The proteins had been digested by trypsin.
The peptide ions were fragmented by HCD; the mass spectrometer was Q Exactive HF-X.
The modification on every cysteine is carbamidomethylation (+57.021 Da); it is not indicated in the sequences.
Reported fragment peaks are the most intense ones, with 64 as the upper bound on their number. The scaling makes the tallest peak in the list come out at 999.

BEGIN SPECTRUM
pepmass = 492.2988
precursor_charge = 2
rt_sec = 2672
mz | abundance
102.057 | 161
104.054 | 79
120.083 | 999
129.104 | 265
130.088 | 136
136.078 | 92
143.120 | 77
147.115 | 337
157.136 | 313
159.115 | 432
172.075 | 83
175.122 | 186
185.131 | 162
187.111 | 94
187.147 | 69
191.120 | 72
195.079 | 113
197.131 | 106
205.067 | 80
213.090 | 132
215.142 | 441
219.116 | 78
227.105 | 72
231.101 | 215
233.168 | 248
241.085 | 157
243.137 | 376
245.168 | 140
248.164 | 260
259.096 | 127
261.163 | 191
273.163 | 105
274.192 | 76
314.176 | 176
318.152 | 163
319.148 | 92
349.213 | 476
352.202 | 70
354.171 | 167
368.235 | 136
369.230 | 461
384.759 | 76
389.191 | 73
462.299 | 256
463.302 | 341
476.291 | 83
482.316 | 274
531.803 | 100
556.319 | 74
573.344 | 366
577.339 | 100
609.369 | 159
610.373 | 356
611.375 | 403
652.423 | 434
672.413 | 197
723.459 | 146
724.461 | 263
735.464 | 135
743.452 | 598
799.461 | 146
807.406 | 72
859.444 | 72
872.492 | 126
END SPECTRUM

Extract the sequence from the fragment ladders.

A precursor at m/z 492.2988 with charge 2+ means a neutral mass of 982.583 Da.

The y ions, taken from the C-terminus, build up from water plus a proton (19.018):
y1 175.122: +156.104 = R
y3 369.230: +194.108 = tentatively P + P
y4 482.316: +113.086 = L/I
y6 652.423: +170.107 = tentatively A + V, or G + L/I, order unknown
y7 799.461: +147.038 = M(+15.99)
Remaining mass between the last y ion and MH+: 184.13 = tentatively A + L/I, order unknown

b series (read from the N-terminus; start 1.007, a proton):
b2 185.131: +184.124 = tentatively A + L/I, order unknown
b4 389.191: +204.060 = tentatively G + M(+15.99), order unknown

Across the two ladders, b 389.191 to the complement of y 652.423: 57.02 = G
Across the two ladders, b 389.191 to the complement of y 482.316: 113.09 = L/I

Result: (184.124 Da)M(+15.99)GLL(194.108 Da)R, incomplete where a mass is shown. L is written for L/I.

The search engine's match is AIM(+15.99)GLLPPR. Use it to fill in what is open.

The gap of 184.124 is AI, calculated 184.121.
The gap of 194.108 is PP, calculated 194.106.
Its calculated mass is 982.563 Da, and the precursor gives 982.583.

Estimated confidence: 99%
Fragment matches:
104.054: imm M
157.136: a2
175.122: y1
185.131: b2
352.202: y3-NH3
369.230: y3
389.191: b4
482.316: y4
652.423: y6
735.464: y7-CH4SO
799.461: y7
Another precursor seems to contribute: LEAVGLEVR (2+, m/z 493.29): b2 243.137, y2 274.192, b3 314.176, y5 573.344, y6 672.413, y7 743.452, y8 872.492